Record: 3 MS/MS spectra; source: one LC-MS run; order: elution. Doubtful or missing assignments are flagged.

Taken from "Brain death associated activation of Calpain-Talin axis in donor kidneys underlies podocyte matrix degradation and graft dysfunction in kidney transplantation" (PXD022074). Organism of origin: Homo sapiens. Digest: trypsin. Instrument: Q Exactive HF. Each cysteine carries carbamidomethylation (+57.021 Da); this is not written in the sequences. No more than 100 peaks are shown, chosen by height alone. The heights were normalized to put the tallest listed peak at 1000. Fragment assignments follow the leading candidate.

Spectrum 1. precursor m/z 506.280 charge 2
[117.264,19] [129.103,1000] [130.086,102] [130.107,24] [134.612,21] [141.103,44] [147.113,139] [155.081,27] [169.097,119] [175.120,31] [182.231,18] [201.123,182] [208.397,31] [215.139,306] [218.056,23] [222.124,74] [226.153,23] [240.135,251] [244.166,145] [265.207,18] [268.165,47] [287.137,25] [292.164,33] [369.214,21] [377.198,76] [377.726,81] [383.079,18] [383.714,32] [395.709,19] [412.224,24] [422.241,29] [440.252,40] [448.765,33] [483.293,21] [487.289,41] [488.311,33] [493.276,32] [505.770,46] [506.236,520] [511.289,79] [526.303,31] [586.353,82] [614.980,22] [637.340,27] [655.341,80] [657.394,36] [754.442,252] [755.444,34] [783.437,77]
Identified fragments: no ion series assigned
Call: no reliable match
Neutral mass: 1010.545 Da

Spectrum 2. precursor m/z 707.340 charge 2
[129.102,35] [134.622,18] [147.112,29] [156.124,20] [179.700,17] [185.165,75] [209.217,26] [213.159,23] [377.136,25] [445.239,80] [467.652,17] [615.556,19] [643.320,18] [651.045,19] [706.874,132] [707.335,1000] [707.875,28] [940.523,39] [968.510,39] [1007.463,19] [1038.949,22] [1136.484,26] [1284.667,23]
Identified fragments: no ion series assigned
Call: not identified
Neutral mass: 1412.665 Da

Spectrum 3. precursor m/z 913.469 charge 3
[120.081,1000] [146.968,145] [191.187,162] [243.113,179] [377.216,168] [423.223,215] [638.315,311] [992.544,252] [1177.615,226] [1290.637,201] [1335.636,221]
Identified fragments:
- y3 +FEK, 423.223
- y5 +SQ, 638.315
- y9, 992.544
- y11 +NA, 1177.615
- b12, 1290.637
- immonium F, 120.081
Call: LGEKLTADDEAFLSANAGAILSQFEK
Match confidence: 60%
Other possibilities: something else - 40%
Neutral mass: 2737.385 Da